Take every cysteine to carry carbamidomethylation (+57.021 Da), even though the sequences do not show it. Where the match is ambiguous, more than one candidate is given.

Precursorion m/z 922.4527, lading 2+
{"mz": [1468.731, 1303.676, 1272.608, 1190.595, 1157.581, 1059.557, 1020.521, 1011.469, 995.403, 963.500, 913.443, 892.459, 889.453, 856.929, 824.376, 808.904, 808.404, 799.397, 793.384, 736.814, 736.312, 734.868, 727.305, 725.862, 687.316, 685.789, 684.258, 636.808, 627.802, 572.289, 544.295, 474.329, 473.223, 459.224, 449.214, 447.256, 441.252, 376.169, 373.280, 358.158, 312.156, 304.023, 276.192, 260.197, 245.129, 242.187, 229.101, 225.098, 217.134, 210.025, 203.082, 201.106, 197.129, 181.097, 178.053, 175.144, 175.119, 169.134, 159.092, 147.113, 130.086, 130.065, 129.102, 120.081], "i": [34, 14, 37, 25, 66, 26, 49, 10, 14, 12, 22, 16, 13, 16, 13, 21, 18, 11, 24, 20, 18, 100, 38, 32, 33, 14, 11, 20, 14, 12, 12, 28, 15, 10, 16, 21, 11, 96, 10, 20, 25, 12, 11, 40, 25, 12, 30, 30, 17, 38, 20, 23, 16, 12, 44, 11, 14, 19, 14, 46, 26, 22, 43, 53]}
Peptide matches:
- MPFPVN(deam)HGASSEDTLLK	99%
Modified residues: deamidation on N6 | Chemical formula: C81H126N20O27S | Calculated monoisotopic mass: 1842.8822 Da | Matched intensity: 76% | Backbone bonds with an ion: 13 of 16 | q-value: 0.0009 | Precursor neutral mass: 1842.891 Da
Matched peaks: [(734.868, "y_14 2+"), (376.169, "b_3"), (1157.581, "y_11"), (120.081, "imm F"), (1020.521, "y_10"), (147.113, "y_1"), (129.102, "y_1-H2O"), (260.197, "y_2"), (727.305, "b_14-H2O 2+"), (1272.608, "y_12"), (1468.731, "y_14"), (687.316, "b_6"), (725.862, "y_14-H2O 2+"), (229.101, "b_2"), (474.329, "y_4"), (130.086, "y_1-NH3"), (245.129, "internal-PF"), (312.156, "internal-PVN(deam)"), (201.106, "a_2"), (913.443, "prec-H2O 2+"), (808.904, "y_15 2+ 13C"), (358.158, "b_3-H2O"), (636.808, "y_12 2+"), (736.814, "b_14 2+ 13C"), (169.134, "internal-PV-CO"), (736.312, "b_14 2+"), (808.404, "y_15 2+"), (217.134, "internal-PF-CO"), (856.929, "y_16 2+"), (197.129, "internal-PV"), (449.214, "internal-PVN(deam)H"), (892.459, "y_8"), (473.223, "b_4"), (627.802, "y_12-H2O 2+"), (685.789, "b_13 2+"), (824.376, "b_7"), (242.187, "y_2-H2O"), (544.295, "a_5"), (572.289, "b_5"), (963.500, "y_9"), (441.252, "internal-PFPV"), (799.397, "y_15-H2O 2+"), (459.224, "internal-FPVN(deam)"), (373.280, "y_3")]

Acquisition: The sample analysed here came from Homo sapiens. Sample details: material: oocyte (single cell); time: germinal vesicle stage; treatment: none (immature). The peptides result from digestion with trypsin. The measurements used Q Exactive HF as the mass spectrometer and HCD for fragmentation.